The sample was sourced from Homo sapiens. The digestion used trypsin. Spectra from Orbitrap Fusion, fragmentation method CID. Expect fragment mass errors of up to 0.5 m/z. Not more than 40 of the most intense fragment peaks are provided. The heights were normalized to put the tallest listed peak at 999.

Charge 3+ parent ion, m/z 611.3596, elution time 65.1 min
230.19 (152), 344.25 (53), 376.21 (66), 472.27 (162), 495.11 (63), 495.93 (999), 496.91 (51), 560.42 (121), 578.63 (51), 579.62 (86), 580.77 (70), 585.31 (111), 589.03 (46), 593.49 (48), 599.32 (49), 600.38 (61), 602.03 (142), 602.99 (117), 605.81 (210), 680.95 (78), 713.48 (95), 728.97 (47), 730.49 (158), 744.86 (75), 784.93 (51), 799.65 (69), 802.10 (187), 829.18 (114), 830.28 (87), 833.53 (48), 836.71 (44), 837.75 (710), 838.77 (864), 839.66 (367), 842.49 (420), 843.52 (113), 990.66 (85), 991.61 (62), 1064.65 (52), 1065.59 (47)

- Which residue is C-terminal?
  K = lysine.

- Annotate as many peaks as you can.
  376.21 (y1 +K(tmt)) | 990.66 (y4 +PC(cam)K(tmt)) | 495.93 (y4(2+)) | 560.42 (y5(2+) +E) | 680.95 (y7(2+) +IQ) | 744.86 (y8(2+) +Q) | 344.25 (b1 +(tmt)-N) | 472.27 (b2 +Q) | 585.31 (b3 +I) | 713.48 (b4 +Q) | 842.49 (b5 +E) | 728.97 (b8(2+) +PC(cam)K(tmt)) | 843.52 (b5 M+1) | 991.61 (y4 M+1)

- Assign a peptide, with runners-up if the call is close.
  (tmt)-NQIQEPC(cam)K(tmt)K(tmt)
Probability correct: 0.99

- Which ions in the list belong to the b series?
  b1, b2, b3, b4, b5 and b8.

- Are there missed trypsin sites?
  Yes; the enzyme missed 1, after K8.

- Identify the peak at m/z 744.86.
  What appears at m/z 744.86 is y8(2+), namely the last 8 residues (QIQEPCKK), charge 2+.

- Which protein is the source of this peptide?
  Interferon-induced helicase C domain-containing protein 1 (IFIH1, Q9BYX4), residues 530 to 538.